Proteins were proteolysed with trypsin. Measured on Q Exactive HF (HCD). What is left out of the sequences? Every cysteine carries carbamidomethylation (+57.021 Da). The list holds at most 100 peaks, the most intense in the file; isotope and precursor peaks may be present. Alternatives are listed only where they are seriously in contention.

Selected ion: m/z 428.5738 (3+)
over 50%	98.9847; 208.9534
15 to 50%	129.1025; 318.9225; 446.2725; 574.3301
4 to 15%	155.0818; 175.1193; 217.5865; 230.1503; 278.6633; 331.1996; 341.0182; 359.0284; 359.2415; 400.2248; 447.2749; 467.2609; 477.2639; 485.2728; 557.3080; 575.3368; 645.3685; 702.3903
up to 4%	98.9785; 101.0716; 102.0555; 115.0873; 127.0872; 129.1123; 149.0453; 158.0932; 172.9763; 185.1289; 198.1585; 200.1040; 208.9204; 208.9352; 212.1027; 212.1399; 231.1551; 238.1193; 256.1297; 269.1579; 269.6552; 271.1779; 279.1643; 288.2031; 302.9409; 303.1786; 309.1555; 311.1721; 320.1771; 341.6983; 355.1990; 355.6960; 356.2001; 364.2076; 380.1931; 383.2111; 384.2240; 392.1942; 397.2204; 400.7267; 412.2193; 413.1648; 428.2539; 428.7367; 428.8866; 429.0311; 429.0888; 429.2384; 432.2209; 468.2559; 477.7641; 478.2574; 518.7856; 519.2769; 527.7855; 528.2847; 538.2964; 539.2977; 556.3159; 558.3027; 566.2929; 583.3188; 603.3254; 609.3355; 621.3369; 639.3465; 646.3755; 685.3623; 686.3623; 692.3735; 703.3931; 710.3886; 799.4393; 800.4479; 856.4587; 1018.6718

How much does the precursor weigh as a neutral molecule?
1282.700 Da = 3 × (m/z − 1.00728).

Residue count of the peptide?
Residues: 13.

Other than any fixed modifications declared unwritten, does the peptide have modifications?
Negative.

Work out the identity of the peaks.
imm(Q): 101.0716
imm(R): 129.1123
y1-NH3: 158.0932
y1: 175.1193
internal GPG: 212.1027
b2-H2O: 212.1399
b2: 230.1503
b2 isotope: 231.1551
internal TPG-H2O: 238.1193
internal TPG: 256.1297
y2-NH3: 271.1779
y5-H2O 2+: 278.6633
y5-H2O 2+ isotope: 279.1643
y2: 288.2031
internal PGPG: 309.1555
b7-H2O 2+: 311.1721
b7 2+: 320.1771
b3: 331.1996
b8 2+: 355.6960
b8 2+ isotope: 356.2001
y3: 359.2415
internal PGPGA: 380.1931
internal KTPG: 384.2240
y8 2+: 400.2248
y8 2+ isotope: 400.7267
y4: 446.2725
y4 isotope: 447.2749
b5-H2O: 467.2609
y10-H2O 2+: 468.2559
y10 2+: 477.2639
y10 2+ isotope: 477.7641
b5: 485.2728
y11-H2O 2+: 518.7856
y11-NH3 2+: 519.2769
y11 2+: 527.7855
y11 2+ isotope: 528.2847
y5-H2O: 556.3159
y5-NH3: 557.3080
y5: 574.3301
y5 isotope: 575.3368
y12-NH3 2+: 583.3188
b7-H2O: 621.3369
b7: 639.3465
y6: 645.3685
y6 isotope: 646.3755
y7-NH3: 685.3623
y7-NH3 isotope: 686.3623
b8-H2O: 692.3735
y7: 702.3903
y7 isotope: 703.3931
b8: 710.3886
y8: 799.4393
y8 isotope: 800.4479
y9: 856.4587

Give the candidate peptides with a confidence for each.
TKTPGPGAQSALR, almost certain

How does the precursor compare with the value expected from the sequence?
Theory gives m/z 428.5737; the error is then +0.2 ppm.

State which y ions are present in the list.
y1, y2, y3, y4, y5, y6, y7, y8, y9, y10 and y11.

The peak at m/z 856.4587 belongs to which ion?
Peak at m/z 856.4587, assigned y9: the last 9 residues (GPGAQSALR), charge 1+.